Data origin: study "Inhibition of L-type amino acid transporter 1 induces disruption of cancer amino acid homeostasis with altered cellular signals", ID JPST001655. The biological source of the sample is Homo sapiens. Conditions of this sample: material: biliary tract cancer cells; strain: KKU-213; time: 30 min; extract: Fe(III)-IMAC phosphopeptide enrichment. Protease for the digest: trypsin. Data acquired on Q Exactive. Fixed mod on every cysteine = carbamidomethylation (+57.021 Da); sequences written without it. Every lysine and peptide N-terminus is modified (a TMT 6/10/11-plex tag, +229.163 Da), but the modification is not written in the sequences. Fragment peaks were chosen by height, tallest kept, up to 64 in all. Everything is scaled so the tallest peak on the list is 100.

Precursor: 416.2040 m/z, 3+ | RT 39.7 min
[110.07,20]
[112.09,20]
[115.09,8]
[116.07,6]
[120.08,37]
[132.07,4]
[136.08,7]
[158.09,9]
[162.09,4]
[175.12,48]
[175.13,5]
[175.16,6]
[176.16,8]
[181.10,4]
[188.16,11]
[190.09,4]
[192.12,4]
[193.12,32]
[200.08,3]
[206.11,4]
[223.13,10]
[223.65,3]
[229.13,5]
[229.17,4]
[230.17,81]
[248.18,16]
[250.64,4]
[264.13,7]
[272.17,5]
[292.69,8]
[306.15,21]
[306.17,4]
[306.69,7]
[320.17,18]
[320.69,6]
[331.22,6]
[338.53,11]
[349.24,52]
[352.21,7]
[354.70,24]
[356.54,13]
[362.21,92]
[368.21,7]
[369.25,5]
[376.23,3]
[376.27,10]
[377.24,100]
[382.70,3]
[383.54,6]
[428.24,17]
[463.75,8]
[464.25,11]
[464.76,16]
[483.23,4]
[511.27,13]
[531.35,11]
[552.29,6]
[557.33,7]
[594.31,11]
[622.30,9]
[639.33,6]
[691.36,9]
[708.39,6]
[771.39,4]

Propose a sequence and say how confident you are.
FPT[Phospho]M[Oxidation]NRR, very strong, 99%

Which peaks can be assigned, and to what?
112.09 -> Imm-R-NH3, 120.08 -> Imm-F, 158.09 -> y1-NH3, 175.12 -> y1, 223.13 -> y3 2+, 230.17 -> whole tag, 331.22 -> y2, 349.24 -> a1, 377.24 -> b1, 383.54 -> prec-H3PO4 3+, 428.24 -> y3-NH3, 557.33 -> b3-H3PO4

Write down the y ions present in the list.
y1, y2 and y3.

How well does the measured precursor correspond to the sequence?
The theoretical value, m/z 416.2037, yields a relative error of +0.8 ppm.

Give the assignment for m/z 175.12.
Peak at m/z 175.12, assigned y1: the last residue (R), charge 1+.

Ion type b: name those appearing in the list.
b1.